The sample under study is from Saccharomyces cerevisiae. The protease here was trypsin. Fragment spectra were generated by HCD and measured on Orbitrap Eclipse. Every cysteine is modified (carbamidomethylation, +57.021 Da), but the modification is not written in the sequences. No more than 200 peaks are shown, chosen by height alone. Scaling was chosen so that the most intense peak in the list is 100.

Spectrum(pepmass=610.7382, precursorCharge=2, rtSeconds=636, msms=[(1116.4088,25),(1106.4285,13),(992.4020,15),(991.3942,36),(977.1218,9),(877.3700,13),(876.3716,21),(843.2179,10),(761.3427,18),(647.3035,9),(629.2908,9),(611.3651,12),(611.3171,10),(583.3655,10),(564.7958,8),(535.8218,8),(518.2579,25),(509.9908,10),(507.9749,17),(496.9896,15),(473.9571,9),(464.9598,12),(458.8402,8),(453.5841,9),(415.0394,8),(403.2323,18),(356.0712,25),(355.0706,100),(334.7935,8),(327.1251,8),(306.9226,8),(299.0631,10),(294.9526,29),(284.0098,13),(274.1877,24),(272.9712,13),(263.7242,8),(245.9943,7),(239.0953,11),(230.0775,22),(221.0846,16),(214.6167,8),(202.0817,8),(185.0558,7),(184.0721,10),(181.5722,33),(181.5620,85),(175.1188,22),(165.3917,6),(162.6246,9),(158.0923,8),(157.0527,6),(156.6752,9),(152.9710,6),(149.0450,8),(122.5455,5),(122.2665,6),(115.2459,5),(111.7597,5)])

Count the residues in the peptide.
10 residues in total.

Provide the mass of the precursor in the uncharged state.
That works out to 1219.462 Da: (m/z − 1.00728) × 2.

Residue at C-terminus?
R (arginine).

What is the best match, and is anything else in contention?
NDDDNEDEVR
Posterior probability: 0.99

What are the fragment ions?
mz,ion
158.0923,y1-NH3
175.1188,y1
202.0817,a2
230.0775,b2
274.1877,y2
403.2323,y3
518.2579,y4
629.2908,y5-H2O
647.3035,y5
761.3427,y6
876.3716,y7
877.3700,y7 13C
991.3942,y8
992.4020,y8 13C
1106.4285,y9